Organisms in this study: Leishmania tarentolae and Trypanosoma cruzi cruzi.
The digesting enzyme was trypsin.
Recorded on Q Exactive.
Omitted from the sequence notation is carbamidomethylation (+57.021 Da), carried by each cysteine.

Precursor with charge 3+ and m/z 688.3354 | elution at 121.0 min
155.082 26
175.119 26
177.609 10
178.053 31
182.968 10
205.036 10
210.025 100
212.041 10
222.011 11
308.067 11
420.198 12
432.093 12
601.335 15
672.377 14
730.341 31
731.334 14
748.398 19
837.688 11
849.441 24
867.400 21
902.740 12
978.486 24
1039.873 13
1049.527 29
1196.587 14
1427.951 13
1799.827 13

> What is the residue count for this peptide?
17 residues in total.

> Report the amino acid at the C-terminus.
Arginine, symbol R.

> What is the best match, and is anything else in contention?
SRDEIEHFAETFSPIER - high, 99%

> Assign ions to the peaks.
175.119 -> y1, 601.335 -> y5, 748.398 -> y6, 849.441 -> y7, 978.486 -> y8, 1049.527 -> y9, 1196.587 -> y10, 730.341 -> b6, 867.400 -> b7

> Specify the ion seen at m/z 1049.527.
Identity of m/z 1049.527: y9 - the last 9 residues (AETFSPIER), charge 1+.